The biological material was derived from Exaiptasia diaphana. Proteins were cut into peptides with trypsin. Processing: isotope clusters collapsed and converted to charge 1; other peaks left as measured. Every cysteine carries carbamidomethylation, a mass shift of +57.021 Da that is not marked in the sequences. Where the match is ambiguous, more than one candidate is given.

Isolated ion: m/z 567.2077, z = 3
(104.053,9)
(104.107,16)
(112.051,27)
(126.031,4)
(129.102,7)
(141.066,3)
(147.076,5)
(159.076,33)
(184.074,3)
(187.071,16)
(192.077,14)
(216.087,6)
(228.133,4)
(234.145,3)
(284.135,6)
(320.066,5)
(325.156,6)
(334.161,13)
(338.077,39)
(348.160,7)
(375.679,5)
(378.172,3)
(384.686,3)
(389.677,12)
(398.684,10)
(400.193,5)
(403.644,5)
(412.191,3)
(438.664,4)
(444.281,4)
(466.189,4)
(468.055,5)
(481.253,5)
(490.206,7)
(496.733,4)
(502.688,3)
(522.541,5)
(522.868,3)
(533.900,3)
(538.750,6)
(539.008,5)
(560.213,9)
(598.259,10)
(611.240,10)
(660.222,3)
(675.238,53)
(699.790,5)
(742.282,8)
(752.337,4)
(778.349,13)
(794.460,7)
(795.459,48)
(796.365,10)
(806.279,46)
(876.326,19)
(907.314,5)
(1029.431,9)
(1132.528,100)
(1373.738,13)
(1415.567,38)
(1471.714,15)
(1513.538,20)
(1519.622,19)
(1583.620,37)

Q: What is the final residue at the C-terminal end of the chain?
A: Glutamine, written Q.

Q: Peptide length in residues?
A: It has 14 residues.

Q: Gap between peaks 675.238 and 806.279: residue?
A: The residue mass of methionine (M) is 131.040, which matches the gap of 131.041.

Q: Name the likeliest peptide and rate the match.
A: DAGRES(ph)PTMDM(ox)EHQ [secure, 99%]

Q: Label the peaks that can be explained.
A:
| m/z | ion |
|---|---|
| 147.076 | y1 |
| 284.135 | y2 |
| 560.213 | y4 |
| 675.238 | y5 |
| 806.279 | y6 |
| 403.644 | y6++ |
| 502.688 | y8++ |
| 1513.538 | y12 |
| 187.071 | b2 |
| 400.193 | b4 |
| 611.240 | y5-CH4SO |
| 742.282 | y6-CH4SO |
| 1415.567 | y12-H3PO4 |
| 598.259 | b6-H3PO4 |
| 348.160 | b7-H3PO4++ |
| 796.365 | b8-H3PO4 |
| 876.326 | b8-H2O |
| 398.684 | b8-H3PO4++ |
| 438.664 | b8-H2O++ |
| 159.076 | a2 |
| 104.053 | M immonium |